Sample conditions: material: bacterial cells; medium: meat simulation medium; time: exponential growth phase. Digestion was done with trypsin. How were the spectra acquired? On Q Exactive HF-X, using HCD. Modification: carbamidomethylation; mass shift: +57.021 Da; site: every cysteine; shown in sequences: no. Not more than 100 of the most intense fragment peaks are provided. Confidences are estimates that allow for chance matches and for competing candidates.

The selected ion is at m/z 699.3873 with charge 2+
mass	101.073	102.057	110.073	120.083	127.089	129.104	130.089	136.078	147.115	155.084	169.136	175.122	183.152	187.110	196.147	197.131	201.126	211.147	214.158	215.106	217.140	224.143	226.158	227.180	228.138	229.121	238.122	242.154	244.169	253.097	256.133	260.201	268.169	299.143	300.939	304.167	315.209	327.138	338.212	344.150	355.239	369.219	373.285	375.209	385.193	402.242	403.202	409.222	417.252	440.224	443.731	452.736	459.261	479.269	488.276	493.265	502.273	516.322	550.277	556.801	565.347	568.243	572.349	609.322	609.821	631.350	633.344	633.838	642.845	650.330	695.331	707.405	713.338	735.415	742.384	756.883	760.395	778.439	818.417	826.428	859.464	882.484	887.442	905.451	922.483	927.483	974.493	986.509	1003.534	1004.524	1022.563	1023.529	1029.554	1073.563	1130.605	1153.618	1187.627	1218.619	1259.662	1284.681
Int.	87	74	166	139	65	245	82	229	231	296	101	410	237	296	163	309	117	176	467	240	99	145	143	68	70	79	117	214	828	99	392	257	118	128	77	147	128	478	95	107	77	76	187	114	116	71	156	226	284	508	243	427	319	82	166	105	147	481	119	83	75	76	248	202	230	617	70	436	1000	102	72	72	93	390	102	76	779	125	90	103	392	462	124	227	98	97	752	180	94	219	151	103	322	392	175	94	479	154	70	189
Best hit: IPGTFFYIGSAPK
Certainty: secure, 99%
Bonds covered: 12 of 12; Source protein: Amidohydrolase (CKN69_03310, A0A5F0MHC0); Residues: 340-352; Species: Carnobacterium divergens; Order not shown by the fragments: none
Fragment annotation:
y12++: 642.85
y2: 244.17
y11: 1187.63
y8: 882.48
y12-H2O++: 633.84
internal PGT: 256.13
y7: 735.42
y9: 1029.55
y5: 459.26
y6: 572.35
y1-H2O: 129.10
a2: 183.15
y1: 147.12
imm Y: 136.08
y12: 1284.68
b2: 211.15
y10: 1130.61
internal PGTF: 403.20
y2-H2O: 226.16
imm F: 120.08
y3: 315.21
internal PGTFF: 550.28
b3: 268.17
internal PGT-H2O: 238.12
b7: 826.43
internal PGTFFY: 713.34
y10-H2O++: 556.80
y1-NH3: 130.09
b4: 369.22
y4: 402.24